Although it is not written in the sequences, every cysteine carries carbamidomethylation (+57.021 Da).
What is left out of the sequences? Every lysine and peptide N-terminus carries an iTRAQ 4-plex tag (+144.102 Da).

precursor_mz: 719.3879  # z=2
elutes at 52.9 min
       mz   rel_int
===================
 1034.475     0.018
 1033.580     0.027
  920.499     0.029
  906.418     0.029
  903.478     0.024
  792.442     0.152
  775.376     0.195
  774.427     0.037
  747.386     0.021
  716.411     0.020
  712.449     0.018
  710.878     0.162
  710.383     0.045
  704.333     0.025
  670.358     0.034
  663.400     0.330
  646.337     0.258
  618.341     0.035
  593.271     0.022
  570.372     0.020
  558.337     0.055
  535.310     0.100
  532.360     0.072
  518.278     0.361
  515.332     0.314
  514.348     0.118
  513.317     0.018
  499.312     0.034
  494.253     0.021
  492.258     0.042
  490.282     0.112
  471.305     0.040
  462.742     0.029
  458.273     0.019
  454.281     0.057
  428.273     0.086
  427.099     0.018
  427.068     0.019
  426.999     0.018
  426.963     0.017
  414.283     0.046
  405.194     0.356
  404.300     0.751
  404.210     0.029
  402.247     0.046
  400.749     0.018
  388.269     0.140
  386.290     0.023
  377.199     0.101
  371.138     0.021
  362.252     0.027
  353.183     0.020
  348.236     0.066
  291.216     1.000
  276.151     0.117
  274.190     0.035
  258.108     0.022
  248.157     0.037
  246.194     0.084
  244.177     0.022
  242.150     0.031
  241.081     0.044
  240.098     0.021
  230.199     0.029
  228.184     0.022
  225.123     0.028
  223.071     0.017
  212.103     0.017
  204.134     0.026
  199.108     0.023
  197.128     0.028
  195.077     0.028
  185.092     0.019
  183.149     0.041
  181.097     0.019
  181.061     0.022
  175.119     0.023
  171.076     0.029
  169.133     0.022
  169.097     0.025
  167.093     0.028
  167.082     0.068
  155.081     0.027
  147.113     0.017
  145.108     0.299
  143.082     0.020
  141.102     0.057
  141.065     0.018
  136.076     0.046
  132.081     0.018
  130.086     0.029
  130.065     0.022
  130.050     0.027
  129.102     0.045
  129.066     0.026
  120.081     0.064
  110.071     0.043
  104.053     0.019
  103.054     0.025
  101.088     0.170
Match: MELQEMQLK
How sure: uncertain, 50%
Close rivals: MEIQEMQLK (uncertain, 50%)
The I/L forms fit the peaks equally well.
Assigned peaks (top candidate):
291.216	y1
404.300	y2
532.360	y3
663.400	y4
792.442	y5
920.499	y6
1033.580	y7
276.151	b1
405.194	b2
518.278	b3
646.337	b4
775.376	b5
906.418	b6
1034.475	b7
274.190	y1-NH3
386.290	y2-H2O
514.348	y3-H2O
515.332	y3-NH3
774.427	y5-H2O
903.478	y6-NH3
248.157	a1
377.199	a2
490.282	a3
618.341	a4
747.386	a5
710.383	p-H2O^2+
710.878	p-NH3^2+
240.098	internal-QE-H2O
242.150	internal-LQ
258.108	internal-QE
104.053	immonium M
145.108	intact tag

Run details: The sample is from Homo sapiens. Sample details: material: brain vessel tissue; groups in itraq mix: control and three intracranial aneurysm subgroups (pooled). Protease used: trypsin. These are HCD spectra acquired on LTQ Orbitrap.